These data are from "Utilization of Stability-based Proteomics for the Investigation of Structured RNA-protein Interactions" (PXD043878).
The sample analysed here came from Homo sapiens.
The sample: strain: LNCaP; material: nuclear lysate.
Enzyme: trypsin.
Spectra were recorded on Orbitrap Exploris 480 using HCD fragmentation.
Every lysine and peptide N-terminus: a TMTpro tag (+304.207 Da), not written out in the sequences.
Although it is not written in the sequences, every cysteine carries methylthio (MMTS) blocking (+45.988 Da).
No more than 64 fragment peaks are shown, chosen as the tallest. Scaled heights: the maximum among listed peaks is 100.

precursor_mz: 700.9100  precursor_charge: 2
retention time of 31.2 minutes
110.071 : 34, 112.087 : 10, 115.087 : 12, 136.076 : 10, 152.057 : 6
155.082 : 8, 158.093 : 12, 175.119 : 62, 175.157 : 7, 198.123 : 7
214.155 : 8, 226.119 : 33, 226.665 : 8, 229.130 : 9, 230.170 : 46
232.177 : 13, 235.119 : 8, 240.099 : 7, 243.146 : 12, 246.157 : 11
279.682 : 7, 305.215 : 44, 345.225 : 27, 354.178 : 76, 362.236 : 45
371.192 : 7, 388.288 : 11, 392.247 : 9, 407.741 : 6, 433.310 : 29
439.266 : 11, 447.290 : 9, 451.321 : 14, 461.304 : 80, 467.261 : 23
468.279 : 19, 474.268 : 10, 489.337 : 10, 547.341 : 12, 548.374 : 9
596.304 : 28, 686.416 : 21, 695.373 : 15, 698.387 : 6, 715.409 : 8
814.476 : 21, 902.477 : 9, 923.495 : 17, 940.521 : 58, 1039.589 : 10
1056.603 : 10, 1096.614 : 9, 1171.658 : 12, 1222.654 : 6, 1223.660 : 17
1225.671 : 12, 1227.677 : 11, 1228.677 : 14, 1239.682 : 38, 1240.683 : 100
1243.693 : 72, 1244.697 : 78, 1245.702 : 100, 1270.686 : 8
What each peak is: {"y1 +R": 175.119, "y2 +A": 246.157, "y3 +V": 345.225, "y4 +E": 474.268, "y6 +QI": 715.409, "y8 +PQ": 940.521, "y9 +V": 1039.589, "b1 +G": 362.236, "b2 +V": 461.304, "b4 +PQ": 686.416, "b5 +Q": 814.476, "b7 +IE": 1056.603, "y1-17": 158.093, "y2-17": 229.130, "y6-17": 698.387, "y8-17": 923.495, "a2": 433.310, "internal PQQ": 354.178, "internal QIE": 371.192, "internal PQQI": 467.261, "internal PQQIE": 596.304, "internal PQQIEV": 695.373, "Imm-R-17": 112.087, "whole tag": 305.215}
Best candidate: GVPQQIEVAR
Posterior probability: 99%
Modified residues: only the fixed ones
Formula: C55[13C]7H106N16[15N]2O18
Precursor error: -3.8 ppm
Matched intensity: 44%
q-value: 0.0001
Protein match: Far upstream element-binding protein 3 (FUBP3, Q96I24)
Residues: 409-418
Organism: Homo sapiens
Neutral mass: 1399.805 Da
Order not shown by the fragments: P3-Q4